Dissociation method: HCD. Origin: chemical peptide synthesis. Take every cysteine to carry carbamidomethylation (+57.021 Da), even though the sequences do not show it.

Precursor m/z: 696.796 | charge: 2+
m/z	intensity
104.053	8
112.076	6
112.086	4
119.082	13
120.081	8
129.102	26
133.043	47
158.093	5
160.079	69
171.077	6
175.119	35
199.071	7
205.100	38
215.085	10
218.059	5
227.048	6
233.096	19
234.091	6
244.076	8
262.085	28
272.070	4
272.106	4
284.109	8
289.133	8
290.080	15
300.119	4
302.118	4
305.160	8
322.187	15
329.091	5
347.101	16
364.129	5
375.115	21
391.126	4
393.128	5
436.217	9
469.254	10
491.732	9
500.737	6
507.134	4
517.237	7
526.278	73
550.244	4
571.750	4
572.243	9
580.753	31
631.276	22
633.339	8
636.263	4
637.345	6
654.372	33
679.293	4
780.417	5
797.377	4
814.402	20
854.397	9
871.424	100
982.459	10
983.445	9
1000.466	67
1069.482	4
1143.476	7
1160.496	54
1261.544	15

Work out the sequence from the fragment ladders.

With a charge of 2+, the precursor at m/z 696.796 amounts to 1391.577 Da as a neutral molecule.

The y series goes from the C-terminus, and its starting value is water plus a proton (19.018):
y1 175.119: +156.101 = R
y2 322.187: +147.068 = F
y3 469.254: +147.067 = F
y4 526.278: +57.024 = G
y5 654.372: +128.094 = K
y6 814.402: +160.030 = C(+57.02)
y7 871.424: +57.022 = G
y8 1000.466: +129.042 = E
y9 1160.496: +160.030 = C(+57.02)
y10 1261.544: +101.048 = T
Last y ion to whole peptide (MH+): 131.04 = M

The b ions, taken from the N-terminus, build up from a proton (1.007):
b2 233.096: +232.089 = a gap that could be M + T
b3 393.128: +160.032 = C(+57.02)

Record: peptide MTCEGCKGFFR, matched; mass 1391.578 Da, calculated.

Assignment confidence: 99%
Assigned peaks:
  871.424 y7
  526.278 y4
  1000.466 y8
  1160.496 y9
  133.043 imm. C(cam)
  205.100 a2
  175.119 y1
  654.372 y5
  580.753 y9^2
  262.085 int TC
  631.276 y10^2
  375.115 b3-H2O
  814.402 y6
  233.096 b2
  347.101 int CEG
  290.080 int CE
  1261.544 y10
  322.187 y2
  215.085 b2-H2O
  982.459 y8-H2O
  469.254 y3
  436.217 y7^2
  854.397 y7-NH3
  572.243 y9-NH3^2
  491.732 y8-H2O^2
  983.445 y8-NH3
  305.160 y2-NH3
  289.133 int CK
  120.081 imm. F
  244.076 int TC-H2O
  104.053 imm. M
  1143.476 y9-NH3
  500.737 y8^2
  234.091 int TC-CO
  637.345 y5-NH3
  393.128 b3
  329.091 int CEG-H2O
  158.093 y1-NH3
  218.059 int GC
  272.070 int CE-H2O
  391.126 int TCE
  112.086 imm. R-NH3
  571.750 y9-H2O^2
  797.377 y6-NH3
  507.134 int CEGC